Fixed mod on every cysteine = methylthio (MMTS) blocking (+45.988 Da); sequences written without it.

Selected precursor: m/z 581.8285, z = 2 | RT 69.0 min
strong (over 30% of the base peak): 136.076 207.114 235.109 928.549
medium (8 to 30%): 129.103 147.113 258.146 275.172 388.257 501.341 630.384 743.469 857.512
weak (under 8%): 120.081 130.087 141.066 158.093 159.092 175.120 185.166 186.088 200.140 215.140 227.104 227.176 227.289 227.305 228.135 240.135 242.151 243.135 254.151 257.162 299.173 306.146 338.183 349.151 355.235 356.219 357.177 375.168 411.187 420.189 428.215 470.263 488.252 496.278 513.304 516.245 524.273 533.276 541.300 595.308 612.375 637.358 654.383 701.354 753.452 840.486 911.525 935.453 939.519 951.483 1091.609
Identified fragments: 129.103 = y1-H2O, 130.087 = y1-NH3, 136.076 = imm. Y, 147.113 = y1, 158.093 = AN-CO internal, 186.088 = AN internal, 200.140 = NI-CO internal, 207.114 = a2, 215.140 = IE-CO internal, 227.176 = LL internal, 228.135 = NI internal, 235.109 = b2, 242.151 = LQ internal, 243.135 = IE internal, 257.162 = y2-H2O, 258.146 = y2-NH3, 275.172 = y2, 299.173 = ANI internal, 306.146 = b3, 349.151 = YAN internal, 355.235 = LLQ internal, 356.219 = IEL internal, 357.177 = NIE internal, 388.257 = y3, 420.189 = b4, 428.215 = ANIE internal, 470.263 = NIEL internal, 501.341 = y4, 516.245 = b5-NH3, 533.276 = b5, 612.375 = y5-H2O, 630.384 = y5, 743.469 = y6, 840.486 = y7-NH3, 857.512 = y7, 911.525 = y8-NH3, 928.549 = y8, 1091.609 = y9
ID: AYANIELLQK [firm, 99%]
Molecular formula: C53H87N13O16
Monoisotopic mass: 1161.6394 Da
Precursor error: +2.6 ppm
Explained intensity: 87%
Bond coverage: 9 of 9
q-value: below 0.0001

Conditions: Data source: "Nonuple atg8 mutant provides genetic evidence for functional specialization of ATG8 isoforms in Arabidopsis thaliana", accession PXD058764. Sample: Arabidopsis thaliana. Sample details: strain: Col-0; material: seedlings, 7-day-old; extract: streptavidin pull-down of biotinylated proteins, on-bead trypsin digest. Cleaved with trypsin. Tandem mass spectra were obtained on Orbitrap Exploris 480 by means of HCD fragmentation.